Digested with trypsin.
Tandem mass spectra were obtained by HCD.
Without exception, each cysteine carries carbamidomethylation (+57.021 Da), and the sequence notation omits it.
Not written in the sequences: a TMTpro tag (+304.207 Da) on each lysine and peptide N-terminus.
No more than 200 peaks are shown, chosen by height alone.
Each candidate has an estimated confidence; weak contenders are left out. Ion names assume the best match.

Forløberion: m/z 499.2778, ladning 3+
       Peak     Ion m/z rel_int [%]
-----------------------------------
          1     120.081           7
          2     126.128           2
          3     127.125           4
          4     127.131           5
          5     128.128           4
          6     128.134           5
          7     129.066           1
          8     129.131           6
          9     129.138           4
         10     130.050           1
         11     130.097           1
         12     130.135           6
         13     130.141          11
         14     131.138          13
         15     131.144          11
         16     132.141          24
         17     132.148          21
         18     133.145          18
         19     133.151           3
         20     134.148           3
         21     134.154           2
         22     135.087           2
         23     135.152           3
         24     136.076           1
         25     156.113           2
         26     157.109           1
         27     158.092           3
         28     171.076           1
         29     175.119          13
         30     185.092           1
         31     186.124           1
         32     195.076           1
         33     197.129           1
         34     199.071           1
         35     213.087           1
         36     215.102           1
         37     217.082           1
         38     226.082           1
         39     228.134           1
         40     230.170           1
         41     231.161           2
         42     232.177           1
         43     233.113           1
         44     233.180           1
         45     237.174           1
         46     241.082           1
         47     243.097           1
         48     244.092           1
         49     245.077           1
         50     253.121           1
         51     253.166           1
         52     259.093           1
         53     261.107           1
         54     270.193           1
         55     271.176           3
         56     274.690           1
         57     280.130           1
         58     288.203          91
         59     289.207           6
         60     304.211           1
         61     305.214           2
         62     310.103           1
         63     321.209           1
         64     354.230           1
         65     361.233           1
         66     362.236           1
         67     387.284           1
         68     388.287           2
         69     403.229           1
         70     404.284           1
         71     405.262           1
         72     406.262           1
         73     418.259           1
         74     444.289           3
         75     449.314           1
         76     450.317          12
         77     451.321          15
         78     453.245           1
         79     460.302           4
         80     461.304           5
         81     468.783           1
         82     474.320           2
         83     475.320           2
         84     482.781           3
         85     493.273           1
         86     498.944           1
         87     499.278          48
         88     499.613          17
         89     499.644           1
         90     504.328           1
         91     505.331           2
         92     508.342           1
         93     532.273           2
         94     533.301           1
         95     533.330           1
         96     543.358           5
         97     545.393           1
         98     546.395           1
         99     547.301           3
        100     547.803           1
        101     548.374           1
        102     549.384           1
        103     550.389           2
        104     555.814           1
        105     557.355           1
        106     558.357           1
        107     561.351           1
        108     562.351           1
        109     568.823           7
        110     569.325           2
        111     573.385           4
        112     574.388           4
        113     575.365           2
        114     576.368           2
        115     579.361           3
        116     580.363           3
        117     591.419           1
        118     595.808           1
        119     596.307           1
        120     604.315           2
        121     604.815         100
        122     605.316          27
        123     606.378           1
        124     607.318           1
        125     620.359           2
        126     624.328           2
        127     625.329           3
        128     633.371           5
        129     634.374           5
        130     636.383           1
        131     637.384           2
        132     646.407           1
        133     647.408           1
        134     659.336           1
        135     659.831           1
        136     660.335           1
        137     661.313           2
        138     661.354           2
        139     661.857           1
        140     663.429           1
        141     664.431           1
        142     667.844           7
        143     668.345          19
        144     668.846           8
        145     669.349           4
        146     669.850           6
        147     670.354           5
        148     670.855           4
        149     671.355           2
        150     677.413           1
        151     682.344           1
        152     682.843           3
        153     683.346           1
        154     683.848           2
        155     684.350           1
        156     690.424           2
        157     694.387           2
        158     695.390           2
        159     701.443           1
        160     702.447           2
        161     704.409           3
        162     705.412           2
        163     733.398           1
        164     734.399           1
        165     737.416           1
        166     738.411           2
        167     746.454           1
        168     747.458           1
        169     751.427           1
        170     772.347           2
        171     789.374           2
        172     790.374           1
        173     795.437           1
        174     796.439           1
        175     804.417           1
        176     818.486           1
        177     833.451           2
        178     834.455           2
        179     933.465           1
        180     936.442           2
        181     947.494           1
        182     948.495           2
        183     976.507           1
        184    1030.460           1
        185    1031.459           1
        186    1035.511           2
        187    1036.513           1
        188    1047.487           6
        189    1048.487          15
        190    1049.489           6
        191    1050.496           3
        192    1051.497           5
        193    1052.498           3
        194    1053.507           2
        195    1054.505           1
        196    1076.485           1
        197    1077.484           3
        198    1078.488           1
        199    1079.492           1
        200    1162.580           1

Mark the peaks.
y1+ +R (175.119); y2+ +L (288.203); y3+ +D (403.229); y4+ +E (532.273); y5+ +E (661.313); y6+ +Q (789.374); y7+ +F (936.442); y8+ +V (1035.511); b1++ +R (231.161); b3++ +VF (354.230); b4++ +Q (418.259); b5++ +E (482.781); b6++ +E (547.301); b7++ +D (604.815); b8++ +L (661.354); y1-H2O+ (157.109); y1-NH3+ (158.092); y2-H2O+ (270.193); y2-NH3+ (271.176); y6-NH3+ (772.347); b2-NH3+ (543.358); b3-NH3+ (690.424); b4-NH3+ (818.486); b7-H2O++ (595.808); b7-NH3++ (596.307); p-H2O+++ (493.273); p+++ (499.278); int ED-CO (217.082); int EE-H2O (241.082); int ED (245.077); int EE (259.093); immonium F (120.081); intact tag (305.214); reporter (126.128); reporter (127.125); reporter (127.131); reporter (128.128); reporter (128.134); reporter (129.131); reporter (129.138); reporter (130.135); reporter (130.141); reporter (131.138); reporter (131.144); reporter (132.141); reporter (132.148); reporter (133.145); reporter (133.151); reporter (134.148); reporter (134.154); reporter (135.152); y2+ isotope (289.207); p+++ isotope (499.613); b6++ isotope (547.803); b7++ isotope (605.316); b8++ isotope (661.857); y6+ isotope (790.374); y8+ isotope (1036.513)

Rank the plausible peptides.
RVFQEEDLR
Assignment confidence: secure

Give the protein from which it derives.
Exportin-4 (Xpo4, Q9ESJ0), residues 188 to 196.